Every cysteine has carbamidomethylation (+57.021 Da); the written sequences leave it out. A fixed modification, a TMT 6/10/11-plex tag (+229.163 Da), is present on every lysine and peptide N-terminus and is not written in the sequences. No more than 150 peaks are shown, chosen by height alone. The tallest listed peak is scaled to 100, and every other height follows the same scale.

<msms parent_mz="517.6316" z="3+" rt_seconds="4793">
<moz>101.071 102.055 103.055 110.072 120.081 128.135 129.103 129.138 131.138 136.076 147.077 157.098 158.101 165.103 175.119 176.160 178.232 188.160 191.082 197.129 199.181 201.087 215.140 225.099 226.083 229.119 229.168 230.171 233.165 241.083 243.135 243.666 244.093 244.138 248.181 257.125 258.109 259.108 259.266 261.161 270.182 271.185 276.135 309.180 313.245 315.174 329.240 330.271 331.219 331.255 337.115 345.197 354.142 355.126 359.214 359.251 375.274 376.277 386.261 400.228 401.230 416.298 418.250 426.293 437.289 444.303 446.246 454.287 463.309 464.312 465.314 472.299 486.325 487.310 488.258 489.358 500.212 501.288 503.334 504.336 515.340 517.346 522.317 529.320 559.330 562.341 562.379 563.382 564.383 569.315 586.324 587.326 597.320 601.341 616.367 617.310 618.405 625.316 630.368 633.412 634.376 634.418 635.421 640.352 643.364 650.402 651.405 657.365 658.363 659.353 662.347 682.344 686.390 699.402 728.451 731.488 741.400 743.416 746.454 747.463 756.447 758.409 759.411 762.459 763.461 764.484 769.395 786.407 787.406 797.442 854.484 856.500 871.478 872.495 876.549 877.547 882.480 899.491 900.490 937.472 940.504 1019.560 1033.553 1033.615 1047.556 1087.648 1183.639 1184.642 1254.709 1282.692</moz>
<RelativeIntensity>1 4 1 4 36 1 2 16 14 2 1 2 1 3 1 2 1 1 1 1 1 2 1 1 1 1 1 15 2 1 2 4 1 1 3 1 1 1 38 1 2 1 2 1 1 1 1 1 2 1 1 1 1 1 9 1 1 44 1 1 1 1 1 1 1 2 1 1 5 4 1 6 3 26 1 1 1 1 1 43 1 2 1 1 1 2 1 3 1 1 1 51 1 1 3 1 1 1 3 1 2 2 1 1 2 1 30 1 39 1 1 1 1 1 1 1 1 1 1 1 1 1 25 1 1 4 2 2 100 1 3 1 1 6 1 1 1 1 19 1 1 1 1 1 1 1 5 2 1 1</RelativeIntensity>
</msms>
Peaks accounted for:
376.277  y1 +K
504.336  y2 +Q
651.405  y3 +F
764.484  y4 +L
359.214  b1 +E
472.299  b2 +L
587.326  b3 +D
658.363  b4 +A
787.406  b5 +E
900.490  b6 +L
1047.556  b7 +F
359.251  y1-NH3
486.325  y2-H2O
487.310  y2-NH3
634.376  y3-NH3
454.287  b2-H2O
569.315  b3-H2O
640.352  b4-H2O
769.395  b5-H2O
882.480  b6-H2O
331.219  a1
444.303  a2
559.330  a3
630.368  a4
759.411  a5
872.495  a6
1019.560  a7
201.087  internal AE
215.140  internal EL-CO
229.119  internal LD
233.165  internal LF-CO
243.135  internal EL
261.161  internal LF
276.135  internal FQ
101.071  immonium Q
102.055  immonium E
120.081  immonium F
230.171  intact tag
128.135  reporter
129.138  reporter
131.138  reporter
244.138  internal EL isotope
Ranking:
  ELDAELFQK, probability 99%
Theoretical neutral mass: 1549.8758 Da; Explained intensity: 77%; Neutral mass: 1549.873 Da; Order taken from the database: none

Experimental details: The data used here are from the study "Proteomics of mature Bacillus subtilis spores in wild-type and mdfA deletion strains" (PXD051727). The sample was obtained from Bacillus subtilis PY79. The sample: strain: PY79; material: mature spores; extract: high pH reversed-phase peptide fraction; fraction: 3. Proteolysis: trypsin. The mass spectrometer used for acquisition was Orbitrap Fusion.